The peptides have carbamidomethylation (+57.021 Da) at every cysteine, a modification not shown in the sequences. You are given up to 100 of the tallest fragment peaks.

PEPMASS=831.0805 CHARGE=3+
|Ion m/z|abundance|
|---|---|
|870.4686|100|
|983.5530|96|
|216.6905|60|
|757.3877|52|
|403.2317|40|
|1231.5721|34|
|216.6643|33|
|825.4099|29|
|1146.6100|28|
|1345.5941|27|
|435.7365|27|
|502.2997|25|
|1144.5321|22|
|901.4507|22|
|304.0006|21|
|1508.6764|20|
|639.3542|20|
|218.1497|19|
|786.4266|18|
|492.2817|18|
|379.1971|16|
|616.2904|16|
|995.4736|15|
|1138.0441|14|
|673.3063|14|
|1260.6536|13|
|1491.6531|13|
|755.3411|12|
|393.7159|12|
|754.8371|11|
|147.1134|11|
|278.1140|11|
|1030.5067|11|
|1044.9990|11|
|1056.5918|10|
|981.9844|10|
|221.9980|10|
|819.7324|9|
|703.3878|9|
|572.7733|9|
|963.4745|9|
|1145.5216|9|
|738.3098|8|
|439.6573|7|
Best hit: TTRPETAIIYNSNEDFHVGQAK (0.99)
Matched intensity: 79% | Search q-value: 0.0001 | Protein's organism: Danio rerio | Observed mass: 2490.220 Da
Matched peaks: b(8) 870.4686, b(9) 983.5530, b(7) 757.3877, y(4) 403.2317, y(11) 1231.5721, prec-NH3³⁺ 825.4099, b(10) 1146.6100, y(12) 1345.5941, b(8)²⁺ 435.7365, y(5) 502.2997, y(10) 1144.5321, y(8) 901.4507, y(13) 1508.6764, y(6) 639.3542, y(2) 218.1497, y(7) 786.4266, b(9)²⁺ 492.2817, b(7)²⁺ 379.1971, y(11)²⁺ 616.2904, b(17)²⁺ 995.4736, y(12)²⁺ 673.3063, b(11) 1260.6536, y(13)-NH3 1491.6531, y(13)²⁺+i 755.3411, y(7)²⁺ 393.7159, y(13)²⁺ 754.8371, y(1) 147.1134, int(YN) 278.1140, y(9) 1030.5067, b(18)²⁺ 1044.9990, y(10)²⁺ 572.7733

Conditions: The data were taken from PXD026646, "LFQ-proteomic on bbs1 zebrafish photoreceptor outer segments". The sample derives from Danio rerio. Conditions of this sample: material: photoreceptor outer segments (retina); genotype: bbs1 knockout; time: adult, 5 months; extract: sucrose gradient enriched outer segments. The digest was prepared with trypsin. Measured on Q Exactive HF (HCD).